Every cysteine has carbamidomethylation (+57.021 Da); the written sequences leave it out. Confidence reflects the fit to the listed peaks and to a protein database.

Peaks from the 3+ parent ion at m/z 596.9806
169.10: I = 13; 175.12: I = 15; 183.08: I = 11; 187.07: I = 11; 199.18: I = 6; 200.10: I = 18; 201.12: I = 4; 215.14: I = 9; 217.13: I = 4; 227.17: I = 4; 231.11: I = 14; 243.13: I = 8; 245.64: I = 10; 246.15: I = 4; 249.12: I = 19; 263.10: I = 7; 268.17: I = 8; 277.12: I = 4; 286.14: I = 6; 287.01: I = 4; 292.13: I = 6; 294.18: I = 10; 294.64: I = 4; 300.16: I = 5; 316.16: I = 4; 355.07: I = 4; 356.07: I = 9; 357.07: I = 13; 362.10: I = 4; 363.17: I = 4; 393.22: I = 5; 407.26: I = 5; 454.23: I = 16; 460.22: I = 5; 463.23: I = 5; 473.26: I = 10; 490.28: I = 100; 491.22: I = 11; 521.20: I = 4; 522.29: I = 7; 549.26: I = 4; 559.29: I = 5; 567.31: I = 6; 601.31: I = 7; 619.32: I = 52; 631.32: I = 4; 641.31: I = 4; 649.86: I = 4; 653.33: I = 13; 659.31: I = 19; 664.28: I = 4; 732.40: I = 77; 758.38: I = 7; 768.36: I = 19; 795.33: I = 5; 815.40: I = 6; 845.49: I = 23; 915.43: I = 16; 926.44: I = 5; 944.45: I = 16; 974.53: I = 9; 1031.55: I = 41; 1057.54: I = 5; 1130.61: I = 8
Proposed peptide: AQSGFPAVGEILEPFAR
Probability correct: 99%
Competing matches: n/a
Mods: none | Elemental formula: C82H125N21O24 | Calculated monoisotopic mass: 1787.9206 Da | Backbone bonds with an ion: 12 of 16 | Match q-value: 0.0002 | Source protein: Fructose-1,6-bisphosphate aldolase/phosphatase (fbp, O67659) | Protein positions: 240-256 | Protein's organism: Aquifex aeolicus | Measured neutral mass: 1787.920 Da | Order not shown by the fragments: A1-Q2, S3-F5, P6-A7
Fragment annotation: [(169.10, "internal-PA"), (175.12, "y1+"), (183.08, "b2-NH3+"), (187.07, "internal-GE"), (199.18, "internal-IL-CO"), (200.10, "b2+"), (215.14, "internal-EI-CO"), (227.17, "internal-IL"), (243.13, "internal-EI"), (245.64, "y4++"), (246.15, "y2+"), (268.17, "internal-PAV"), (286.14, "internal-VGE"), (292.13, "internal-SGF"), (300.16, "internal-GEI"), (316.16, "internal-FPA"), (393.22, "y3+"), (454.23, "internal-PAVGE"), (463.23, "a5+"), (490.28, "y4+"), (491.22, "b5+"), (567.31, "internal-PAVGEI"), (601.31, "y5-H2O+"), (619.32, "y5+"), (631.32, "a7+"), (641.31, "b7-H2O+"), (649.86, "y12++"), (659.31, "b7+"), (732.40, "y6+"), (758.38, "b8+"), (815.40, "b9+"), (845.49, "y7+"), (926.44, "b10-H2O+"), (944.45, "b10+"), (974.53, "y8+"), (1031.55, "y9+"), (1057.54, "b11+"), (1130.61, "y10+")]

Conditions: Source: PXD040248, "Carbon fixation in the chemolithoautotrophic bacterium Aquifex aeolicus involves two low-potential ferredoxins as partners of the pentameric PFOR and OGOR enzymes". The sample was obtained from Aquifex aeolicus. Experimental condition: strain: VF5; material: cells; medium: SME mineral medium with thiosulfate under H2/CO2; time: late exponential phase; extract: total protein extract (5% SDS), S-Trap digestion. Proteolysis was carried out with trypsin. Fragmentation by HCD; spectra measured on Q Exactive.